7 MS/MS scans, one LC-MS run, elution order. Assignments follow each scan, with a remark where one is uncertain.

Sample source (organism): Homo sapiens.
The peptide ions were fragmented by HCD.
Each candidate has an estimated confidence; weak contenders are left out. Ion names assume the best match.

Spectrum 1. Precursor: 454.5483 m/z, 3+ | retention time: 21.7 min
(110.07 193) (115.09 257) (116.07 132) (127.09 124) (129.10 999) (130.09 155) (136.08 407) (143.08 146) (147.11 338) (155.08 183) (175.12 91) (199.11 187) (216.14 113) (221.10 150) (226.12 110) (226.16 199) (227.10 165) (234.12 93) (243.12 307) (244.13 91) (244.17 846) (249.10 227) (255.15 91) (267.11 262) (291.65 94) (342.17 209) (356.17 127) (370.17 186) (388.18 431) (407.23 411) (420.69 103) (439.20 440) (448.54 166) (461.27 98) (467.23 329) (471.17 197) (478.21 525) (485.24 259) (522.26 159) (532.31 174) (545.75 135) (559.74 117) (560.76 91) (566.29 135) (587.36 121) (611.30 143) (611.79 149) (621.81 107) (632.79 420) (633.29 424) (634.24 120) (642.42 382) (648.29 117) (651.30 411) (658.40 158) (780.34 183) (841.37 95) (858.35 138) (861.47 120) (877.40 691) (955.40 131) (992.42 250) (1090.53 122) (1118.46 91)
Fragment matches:
m/z 147.11: y1 +K
m/z 244.17: y2 +P
m/z 407.23: y3 +Y
m/z 522.26: y4 +D
m/z 651.30: y5 +E
m/z 780.34: y6 +E
m/z 877.40: y7 +P
m/z 439.20: y7^2
m/z 992.42: y8 +D
m/z 560.76: y9^2 +K
m/z 632.79: y11^2 +GS
m/z 155.08: b2 +PG
m/z 485.24: b5 +SKD
m/z 243.12: b5^2
m/z 291.65: b6^2 +P
m/z 356.17: b7^2 +E
m/z 420.69: b8^2 +E
m/z 955.40: b9 +D
m/z 478.21: b9^2
m/z 1118.46: b10 +Y
m/z 559.74: b10^2
m/z 129.10: y1-18
m/z 130.09: y1-17
m/z 226.16: y2-18
m/z 633.29: y5-18
m/z 467.23: b5-18
m/z 234.12: b5-18^2
m/z 127.09: a2
m/z 448.54: precursor-18^3
m/z 199.11: internal PE-28
m/z 216.14: internal SK
m/z 227.10: internal PE
m/z 244.13: internal KD
m/z 388.18: internal GSKD
m/z 471.17: internal DPEE
m/z 634.24: internal PEEDY
m/z 136.08: Y immonium
Peptide: PGSKDPEEDYPK
Posterior probability: 0.99

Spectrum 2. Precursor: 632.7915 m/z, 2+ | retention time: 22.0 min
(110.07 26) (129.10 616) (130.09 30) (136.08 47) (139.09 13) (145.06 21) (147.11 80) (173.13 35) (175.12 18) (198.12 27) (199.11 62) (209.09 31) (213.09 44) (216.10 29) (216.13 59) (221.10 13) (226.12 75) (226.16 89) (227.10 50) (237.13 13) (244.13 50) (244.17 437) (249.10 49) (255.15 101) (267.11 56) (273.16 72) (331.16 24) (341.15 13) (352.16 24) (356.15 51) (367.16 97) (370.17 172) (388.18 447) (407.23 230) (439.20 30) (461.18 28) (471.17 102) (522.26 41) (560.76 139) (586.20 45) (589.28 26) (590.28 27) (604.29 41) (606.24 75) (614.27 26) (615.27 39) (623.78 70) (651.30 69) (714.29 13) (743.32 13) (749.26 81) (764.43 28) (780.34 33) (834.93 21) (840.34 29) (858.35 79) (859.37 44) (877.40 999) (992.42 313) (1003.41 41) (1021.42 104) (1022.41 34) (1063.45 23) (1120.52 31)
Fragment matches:
m/z 147.11: y1 +K
m/z 244.17: y2 +P
m/z 407.23: y3 +Y
m/z 522.26: y4 +D
m/z 651.30: y5 +E
m/z 780.34: y6 +E
m/z 877.40: y7 +P
m/z 439.20: y7^2
m/z 992.42: y8 +D
m/z 1120.52: y9 +K
m/z 560.76: y9^2
m/z 604.29: y10^2 +S
m/z 145.06: b2 +GS
m/z 273.16: b3 +K
m/z 388.18: b4 +D
m/z 614.27: b6 +PE
m/z 743.32: b7 +E
m/z 858.35: b8 +D
m/z 1021.42: b9 +Y
m/z 129.10: y1-18
m/z 130.09: y1-17
m/z 226.16: y2-18
m/z 255.15: b3-18
m/z 370.17: b4-18
m/z 840.34: b8-18
m/z 1003.41: b9-18
m/z 623.78: precursor-18^2
m/z 198.12: internal SK-18
m/z 199.11: internal PE-28
m/z 209.09: internal PE-18
m/z 213.09: internal DP
m/z 216.13: internal SK
m/z 227.10: internal PE
m/z 244.13: internal KD
m/z 331.16: internal SKD
m/z 356.15: internal PEE
m/z 471.17: internal DPEE
m/z 136.08: Y immonium
Peptide: GSKDPEEDYPK
Posterior probability: 0.99

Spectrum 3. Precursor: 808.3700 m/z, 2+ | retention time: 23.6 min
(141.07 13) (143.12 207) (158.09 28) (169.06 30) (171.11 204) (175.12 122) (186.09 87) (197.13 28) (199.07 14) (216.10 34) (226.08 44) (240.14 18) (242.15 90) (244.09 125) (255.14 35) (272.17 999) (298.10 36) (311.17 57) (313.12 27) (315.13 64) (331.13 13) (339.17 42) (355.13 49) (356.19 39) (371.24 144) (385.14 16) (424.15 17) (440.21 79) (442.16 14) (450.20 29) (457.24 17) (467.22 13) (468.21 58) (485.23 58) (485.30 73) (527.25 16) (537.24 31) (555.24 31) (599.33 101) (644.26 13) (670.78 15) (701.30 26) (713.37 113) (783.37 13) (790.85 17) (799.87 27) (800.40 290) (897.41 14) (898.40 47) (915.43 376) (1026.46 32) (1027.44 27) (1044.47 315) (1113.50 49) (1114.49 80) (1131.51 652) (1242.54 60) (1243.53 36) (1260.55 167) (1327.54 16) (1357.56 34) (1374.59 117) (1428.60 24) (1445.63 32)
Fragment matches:
m/z 175.12: y1 +R
m/z 272.17: y2 +P
m/z 371.24: y3 +V
m/z 599.33: y5 +NN
m/z 713.37: y6 +N
m/z 800.40: y7 +S
m/z 915.43: y8 +D
m/z 1044.47: y9 +E
m/z 1131.51: y10 +S
m/z 1260.55: y11 +E
m/z 1374.59: y12 +N
m/z 1445.63: y13 +A
m/z 171.11: b2 +GL
m/z 242.15: b3 +A
m/z 356.19: b4 +N
m/z 485.23: b5 +E
m/z 701.30: b7 +SE
m/z 158.09: y1-17
m/z 255.14: y2-17
m/z 783.37: y7-17
m/z 897.41: y8-18
m/z 898.40: y8-17
m/z 1026.46: y9-18
m/z 1027.44: y9-17
m/z 1113.50: y10-18
m/z 1114.49: y10-17
m/z 1242.54: y11-18
m/z 1243.53: y11-17
m/z 1357.56: y12-17
m/z 1428.60: y13-17
m/z 339.17: b4-17
m/z 467.22: b5-18
m/z 468.21: b5-17
m/z 555.24: b6-17
m/z 1327.54: b13-17
m/z 143.12: a2
m/z 457.24: a5
m/z 186.09: internal AN
m/z 197.13: internal VP
m/z 216.10: internal NE-28
m/z 226.08: internal NE-18
m/z 244.09: internal NE
m/z 311.17: internal NVP
m/z 313.12: internal NES-18
m/z 315.13: internal ANE
m/z 331.13: internal NES
Peptide: GLANESEDSNNNVPR
Posterior probability: 0.99

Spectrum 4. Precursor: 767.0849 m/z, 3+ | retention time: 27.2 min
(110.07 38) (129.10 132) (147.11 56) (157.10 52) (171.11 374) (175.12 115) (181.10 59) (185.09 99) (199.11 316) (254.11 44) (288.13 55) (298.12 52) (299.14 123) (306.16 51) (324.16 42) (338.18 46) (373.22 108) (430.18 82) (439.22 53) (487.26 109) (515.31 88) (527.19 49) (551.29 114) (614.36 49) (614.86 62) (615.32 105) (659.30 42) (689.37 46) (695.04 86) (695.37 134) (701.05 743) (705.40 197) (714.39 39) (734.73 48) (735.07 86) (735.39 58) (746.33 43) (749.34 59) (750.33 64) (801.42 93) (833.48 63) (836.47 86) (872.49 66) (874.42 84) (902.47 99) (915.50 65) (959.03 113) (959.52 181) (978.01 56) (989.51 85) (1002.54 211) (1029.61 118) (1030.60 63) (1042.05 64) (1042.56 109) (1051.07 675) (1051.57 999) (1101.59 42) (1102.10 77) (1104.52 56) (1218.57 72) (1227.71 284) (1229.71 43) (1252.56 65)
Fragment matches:
m/z 147.11: y1 +K
m/z 705.40: y6
m/z 833.48: y7 +K
m/z 1029.61: y9 +PV
m/z 515.31: y9^2
m/z 1227.71: y11 +PT
m/z 614.36: y11^2
m/z 836.47: y15^2
m/z 915.50: y17^2 +SA
m/z 959.03: y18^2 +S
m/z 1002.54: y19^2 +S
m/z 1051.07: y20^2 +P
m/z 701.05: y20^3
m/z 1101.59: y21^2 +T
m/z 734.73: y21^3
m/z 199.11: b2 +PT
m/z 129.10: y1-18
m/z 1042.05: y20-18^2
m/z 1042.56: y20-17^2
m/z 181.10: b2-18
m/z 171.11: a2
m/z 614.86: y11^2 13C
m/z 959.52: y18^2 13C
m/z 1051.57: y20^2 13C
Peptide: PTPSSSATQSKPTPVKPNYALK
Posterior probability: 0.99

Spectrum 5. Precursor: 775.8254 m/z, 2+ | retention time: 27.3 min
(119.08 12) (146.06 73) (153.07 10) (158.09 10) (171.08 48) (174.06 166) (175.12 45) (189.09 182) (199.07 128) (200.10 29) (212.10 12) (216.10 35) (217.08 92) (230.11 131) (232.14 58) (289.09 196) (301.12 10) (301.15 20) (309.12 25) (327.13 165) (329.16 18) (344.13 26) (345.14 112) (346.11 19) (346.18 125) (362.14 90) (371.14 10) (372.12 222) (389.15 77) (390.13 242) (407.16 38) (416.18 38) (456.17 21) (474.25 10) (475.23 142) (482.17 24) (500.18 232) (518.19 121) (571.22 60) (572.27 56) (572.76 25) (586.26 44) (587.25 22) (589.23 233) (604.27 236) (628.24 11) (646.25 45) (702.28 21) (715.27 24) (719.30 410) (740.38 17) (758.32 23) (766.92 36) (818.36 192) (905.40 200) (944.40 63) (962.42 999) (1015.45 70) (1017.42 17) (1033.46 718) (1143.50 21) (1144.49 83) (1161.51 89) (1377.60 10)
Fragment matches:
m/z 175.12: y1 +R
m/z 232.14: y2 +G
m/z 346.18: y3 +N
m/z 475.23: y4 +E
m/z 604.27: y5 +E
m/z 719.30: y6 +D
m/z 818.36: y7 +V
m/z 905.40: y8 +S
m/z 962.42: y9 +G
m/z 1033.46: y10 +A
m/z 1161.51: y11 +Q
m/z 1377.60: y13 +DT
m/z 174.06: b1 +[+42.0106]-M
m/z 289.09: b2 +D
m/z 390.13: b3 +T
m/z 518.19: b4 +Q
m/z 589.23: b5 +A
m/z 646.25: b6 +G
m/z 158.09: y1-17
m/z 329.16: y3-17
m/z 586.26: y5-18
m/z 702.28: y6-17
m/z 944.40: y9-18
m/z 1015.45: y10-18
m/z 1143.50: y11-18
m/z 1144.49: y11-17
m/z 372.12: b3-18
m/z 500.18: b4-18
m/z 571.22: b5-18
m/z 628.24: b6-18
m/z 715.27: b7-18
m/z 146.06: a1
m/z 362.14: a3
m/z 189.09: internal DT-28
m/z 199.07: internal DT-18
m/z 200.10: internal QA
m/z 212.10: internal TQ-18
m/z 216.10: internal AGS
m/z 217.08: internal DT
m/z 230.11: internal TQ
m/z 301.15: internal TQA
m/z 327.13: internal DTQ-18
m/z 345.14: internal DTQ
m/z 416.18: internal DTQA
Peptide: [+42.0106]-MDTQAGSVDEENGR
Posterior probability: 0.99

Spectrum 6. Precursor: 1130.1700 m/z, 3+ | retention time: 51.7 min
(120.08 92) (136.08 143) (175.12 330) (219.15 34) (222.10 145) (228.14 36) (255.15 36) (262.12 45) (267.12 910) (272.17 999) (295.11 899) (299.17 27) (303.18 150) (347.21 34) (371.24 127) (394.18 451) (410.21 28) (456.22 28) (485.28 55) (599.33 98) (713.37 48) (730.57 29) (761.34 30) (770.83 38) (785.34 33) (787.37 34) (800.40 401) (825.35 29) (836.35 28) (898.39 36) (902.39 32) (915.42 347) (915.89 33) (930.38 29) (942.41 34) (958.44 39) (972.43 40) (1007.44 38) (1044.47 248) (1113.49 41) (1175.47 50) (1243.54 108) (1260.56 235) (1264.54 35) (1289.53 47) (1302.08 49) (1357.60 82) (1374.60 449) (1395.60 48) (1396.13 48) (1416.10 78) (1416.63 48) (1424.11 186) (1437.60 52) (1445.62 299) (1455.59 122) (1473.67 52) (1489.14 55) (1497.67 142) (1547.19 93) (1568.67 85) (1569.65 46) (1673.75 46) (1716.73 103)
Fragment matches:
m/z 175.12: y1 +R
m/z 272.17: y2 +P
m/z 371.24: y3 +V
m/z 485.28: y4 +N
m/z 599.33: y5 +N
m/z 713.37: y6 +N
m/z 800.40: y7 +S
m/z 915.42: y8 +D
m/z 1044.47: y9 +E
m/z 1260.56: y11 +ES
m/z 1374.60: y12 +N
m/z 1445.62: y13 +A
m/z 1395.60: b25^2
m/z 255.15: y2-17
m/z 898.39: y8-17
m/z 1113.49: y10-18
m/z 1243.54: y11-17
m/z 958.44: y18-17^2
m/z 228.14: internal GGL
m/z 262.12: internal FGG
m/z 299.17: internal LAN
m/z 120.08: F immonium
m/z 136.08: Y immonium
Peptide: [+42.0106]-GHSFSLYGNKC[+57.0215]YLFGGLANESEDSNNNVPR
Posterior probability: 0.50
Next best: GHSFSLYGNK[+42.0106]C[+57.0215]YLFGGLANESEDSNNNVPR (0.40)
Positional isomers that this scan does not fully resolve.

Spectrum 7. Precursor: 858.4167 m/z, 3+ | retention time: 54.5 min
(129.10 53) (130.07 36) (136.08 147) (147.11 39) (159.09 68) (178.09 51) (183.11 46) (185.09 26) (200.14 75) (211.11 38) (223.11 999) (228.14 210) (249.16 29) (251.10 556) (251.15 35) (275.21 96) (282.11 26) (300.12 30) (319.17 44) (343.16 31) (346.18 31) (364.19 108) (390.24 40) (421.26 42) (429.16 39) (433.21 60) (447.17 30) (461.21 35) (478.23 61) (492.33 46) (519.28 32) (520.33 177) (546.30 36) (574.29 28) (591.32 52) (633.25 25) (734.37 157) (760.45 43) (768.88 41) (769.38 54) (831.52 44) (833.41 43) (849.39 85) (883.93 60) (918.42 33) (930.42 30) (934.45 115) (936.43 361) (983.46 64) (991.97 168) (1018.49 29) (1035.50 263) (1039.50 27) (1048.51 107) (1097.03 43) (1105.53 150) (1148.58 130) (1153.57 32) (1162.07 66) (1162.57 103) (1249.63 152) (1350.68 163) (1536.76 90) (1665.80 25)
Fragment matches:
m/z 147.11: y1 +K
m/z 275.21: y2 +K
m/z 390.24: y3 +D
m/z 519.28: y4 +E
m/z 734.37: y6 +SQ
m/z 849.39: y7 +D
m/z 936.43: y8 +S
m/z 1035.50: y9 +V
m/z 1148.58: y10 +L
m/z 1249.63: y11 +T
m/z 1350.68: y12 +T
m/z 1536.76: y13 +W
m/z 768.88: y13^2
m/z 1665.80: y14 +E
m/z 833.41: y14^2
m/z 883.93: y15^2 +T
m/z 934.45: y16^2 +T
m/z 991.97: y17^2 +D
m/z 1048.51: y18^2 +L
m/z 1105.53: y19^2 +N
m/z 1162.07: y20^2 +L
m/z 251.10: b2 +SY
m/z 364.19: b3 +L
m/z 478.23: b4 +N
m/z 591.32: b5 +L
m/z 129.10: y1-18
m/z 918.42: y8-18
m/z 983.46: y17-17^2
m/z 1039.50: y18-18^2
m/z 1097.03: y19-17^2
m/z 1153.57: y20-17^2
m/z 346.18: b3-18
m/z 461.21: b4-17
m/z 574.29: b5-17
m/z 223.11: a2
m/z 200.14: internal LN-28
m/z 228.14: internal LN
m/z 343.16: internal NLD
m/z 447.17: internal DTTE
m/z 136.08: Y immonium
m/z 159.09: W immonium
m/z 769.38: y13^2 13C
m/z 1162.57: y20^2 13C
Peptide: SYLNLDTTEWTTLVSDSQEDKK
Posterior probability: 0.99